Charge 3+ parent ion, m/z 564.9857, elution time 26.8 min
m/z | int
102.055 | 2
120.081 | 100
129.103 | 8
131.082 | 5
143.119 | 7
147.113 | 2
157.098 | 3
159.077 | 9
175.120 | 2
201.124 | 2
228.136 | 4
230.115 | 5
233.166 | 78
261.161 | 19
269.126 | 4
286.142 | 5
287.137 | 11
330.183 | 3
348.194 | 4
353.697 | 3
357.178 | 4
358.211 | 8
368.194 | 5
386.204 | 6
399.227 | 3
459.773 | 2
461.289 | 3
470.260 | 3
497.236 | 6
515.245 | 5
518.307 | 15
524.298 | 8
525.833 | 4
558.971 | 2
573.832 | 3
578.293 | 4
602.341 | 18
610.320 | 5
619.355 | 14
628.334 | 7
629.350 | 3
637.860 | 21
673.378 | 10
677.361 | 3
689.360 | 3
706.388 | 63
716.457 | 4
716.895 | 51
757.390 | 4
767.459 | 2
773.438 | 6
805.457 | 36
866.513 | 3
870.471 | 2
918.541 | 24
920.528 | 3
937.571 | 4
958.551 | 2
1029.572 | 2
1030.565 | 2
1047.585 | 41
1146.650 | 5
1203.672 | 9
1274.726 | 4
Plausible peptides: {"FLSAAGVELVSTGGTRK": 0.99}
Modified residues: none
Calculated monoisotopic mass: 1691.9206 Da
Error: +8.6 ppm
Matched intensity: 87%
Bond coverage: 14 of 16
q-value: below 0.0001
Observed mass: 1691.935 Da
Annotated peaks:
- F immonium, 120.081
- a2, 233.166
- y7, 706.388
- y15++, 716.895
- y10, 1047.585
- y8, 805.457
- y9, 918.541
- y13++, 637.860
- b2, 261.161
- y12++, 602.341
- y5, 518.307
- y6, 619.355
- internal-SAAG, 287.137
- y14++, 673.378
- y12, 1203.672
- internal-SA, 159.077
- y10++, 524.298
- y1-H2O, 129.103
- y16++, 773.438
- internal-SA-CO, 131.082
- y11, 1146.650
- internal-GVE, 286.142
- internal-SAA, 230.115
- internal-AGV, 228.136
- internal-AGVE, 357.178
- b8-H2O, 757.390
- b3, 348.194
- y13-NH3++, 629.350
- internal-GVEL, 399.227
- y4, 461.289
- y11++, 573.832
- b3-H2O, 330.183
- internal-GV, 157.098
- y7++, 353.697
- y7-NH3, 689.360
- y9++, 459.773
- b9-H2O, 870.471
- internal-LS, 201.124
- E immonium, 102.055
- y10-NH3, 1030.565
- y1, 147.113
- y10-H2O, 1029.572

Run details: Sample details: material: cells; genotype: wild type; treatment: electron donor: methanol; dose: 20 mM; medium: sulfate basal medium with cobalt and vitamin B12; time: mid-exponential phase. Protease: trypsin. The peptide ions were fragmented by HCD; the mass spectrometer was Orbitrap Exploris 480.